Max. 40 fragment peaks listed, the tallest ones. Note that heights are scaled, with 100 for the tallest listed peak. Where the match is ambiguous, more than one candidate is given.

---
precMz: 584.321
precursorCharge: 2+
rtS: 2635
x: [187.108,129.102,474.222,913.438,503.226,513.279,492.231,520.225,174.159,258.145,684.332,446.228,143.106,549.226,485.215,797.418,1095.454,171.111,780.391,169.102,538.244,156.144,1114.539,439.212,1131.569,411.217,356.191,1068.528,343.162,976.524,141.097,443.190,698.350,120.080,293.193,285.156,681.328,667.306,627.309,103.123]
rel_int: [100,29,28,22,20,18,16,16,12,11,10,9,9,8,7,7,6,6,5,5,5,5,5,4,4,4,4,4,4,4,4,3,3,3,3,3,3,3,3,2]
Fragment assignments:
y2 +PA 187.11
y3 +A 258.15
b2 +AV 171.11
b4 +AN 356.19
b7 +VND 684.33
b8 +I 797.42
b7-NH3 667.31
b8-NH3 780.39
internal VAN 285.16
internal NDI 343.16
internal NVND 443.19
Interpretation: AVANVNDIIAPA (confidence 0.99)
PTMs: none
Molecular formula: C51H86N14O17
Theoretical neutral mass: 1166.6295 Da
Explained intensity: 37%
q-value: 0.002
Termini: one end was not made by the enzyme
Residues the ladder does not order: A1-V2, A3-N4, V5-D7, P11-A12

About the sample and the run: Proteins were subjected to digestion with trypsin.